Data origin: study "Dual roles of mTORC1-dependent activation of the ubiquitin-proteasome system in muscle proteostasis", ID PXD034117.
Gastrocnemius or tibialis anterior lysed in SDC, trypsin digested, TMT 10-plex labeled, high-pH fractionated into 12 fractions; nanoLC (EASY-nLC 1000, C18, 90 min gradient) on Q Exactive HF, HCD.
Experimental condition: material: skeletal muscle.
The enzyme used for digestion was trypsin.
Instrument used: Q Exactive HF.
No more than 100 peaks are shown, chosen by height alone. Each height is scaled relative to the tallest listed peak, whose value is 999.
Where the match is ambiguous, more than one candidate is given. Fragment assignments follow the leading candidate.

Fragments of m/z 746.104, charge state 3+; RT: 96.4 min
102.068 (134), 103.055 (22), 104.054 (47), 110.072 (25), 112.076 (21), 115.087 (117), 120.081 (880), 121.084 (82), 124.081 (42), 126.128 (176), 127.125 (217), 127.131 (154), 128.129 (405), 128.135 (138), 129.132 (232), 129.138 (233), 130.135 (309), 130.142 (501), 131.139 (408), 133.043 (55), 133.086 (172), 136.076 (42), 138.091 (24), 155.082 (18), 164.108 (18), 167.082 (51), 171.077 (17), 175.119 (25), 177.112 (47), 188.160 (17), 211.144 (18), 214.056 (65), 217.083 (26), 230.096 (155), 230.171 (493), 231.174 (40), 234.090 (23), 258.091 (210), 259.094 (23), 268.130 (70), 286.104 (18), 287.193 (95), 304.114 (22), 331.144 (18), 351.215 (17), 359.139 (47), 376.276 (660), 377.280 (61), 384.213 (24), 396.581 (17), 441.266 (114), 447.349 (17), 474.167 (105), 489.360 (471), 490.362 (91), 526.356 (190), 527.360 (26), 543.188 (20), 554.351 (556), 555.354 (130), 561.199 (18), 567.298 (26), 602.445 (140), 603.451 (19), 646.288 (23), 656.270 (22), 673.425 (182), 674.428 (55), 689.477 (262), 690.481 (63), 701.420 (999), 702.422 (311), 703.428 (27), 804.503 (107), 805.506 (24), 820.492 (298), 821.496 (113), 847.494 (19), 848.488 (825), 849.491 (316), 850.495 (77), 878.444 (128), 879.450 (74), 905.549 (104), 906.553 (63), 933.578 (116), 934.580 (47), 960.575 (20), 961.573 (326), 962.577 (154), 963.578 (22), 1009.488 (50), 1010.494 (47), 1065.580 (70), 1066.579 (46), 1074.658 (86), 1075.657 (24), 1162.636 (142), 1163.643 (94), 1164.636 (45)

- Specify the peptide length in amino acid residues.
  16 residues.

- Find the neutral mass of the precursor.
  2235.290 Da, where the mass equals 3 times (m/z − 1.00728).

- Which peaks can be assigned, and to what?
  376.276 (y1 +K[+229.1629]), 489.360 (y2 +I), 602.445 (y3 +L), 689.477 (y4 +S), 804.503 (y5 +D), 905.549 (y6 +T), 1065.580 (y7 +C[+57.0215]), 1162.636 (y8 +P), 287.193 (b1 +[+229.1629]-G), 441.266 (b3 +PG), 554.351 (b4 +L), 701.420 (b5 +F), 848.488 (b6 +F), 961.573 (b7 +I), 1074.658 (b8 +L), 526.356 (a4), 673.425 (a5), 820.492 (a6), 933.578 (a7), 155.082 (internal-PG), 211.144 (internal-LP), 217.083 (internal-TD), 230.096 (internal-PC[+57.0215]-28), 258.091 (internal-PC[+57.0215]), 286.104 (internal-TDS-18), 304.114 (internal-TDS), 359.139 (internal-PC[+57.0215]T), 474.167 (internal-PC[+57.0215]TD), 561.199 (internal-PC[+57.0215]TDS), 120.081 (imm F), 133.043 (imm C(cam)), 230.171 (cleaved tag), 126.128 (reporter ion), 127.125 (reporter ion), 127.131 (reporter ion), 128.129 (reporter ion), 128.135 (reporter ion), 129.132 (reporter ion), 129.138 (reporter ion), 130.135 (reporter ion), 130.142 (reporter ion), 131.139 (reporter ion), 121.084 (imm F iso1), 231.174 (cleaved tag iso1), 259.094 (internal-PC[+57.0215] iso1), 377.280 (y1 iso1), 490.362 (y2 iso1), 527.360 (a4 iso1), 555.354 (b4 iso1), 603.451 (y3 iso1), 674.428 (a5 iso1), 690.481 (y4 iso1), 702.422 (b5 iso1), 703.428 (b5 iso2), 805.506 (y5 iso1), 821.496 (a6 iso1), 849.491 (b6 iso1), 850.495 (b6 iso2), 906.553 (y6 iso1), 934.580 (a7 iso1), 962.577 (b7 iso1), 963.578 (b7 iso2), 1066.579 (y7 iso1), 1075.657 (b8 iso1), 1163.643 (y8 iso1)

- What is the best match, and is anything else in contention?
  #1 [+229.1629]-GPGLFFILPC[+57.0215]TDSLIK[+229.1629], probability 99%

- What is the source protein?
  Stomatin (Stom, P54116), residues 78 to 93.

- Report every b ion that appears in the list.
  b1, b3, b4, b5, b6, b7 and b8.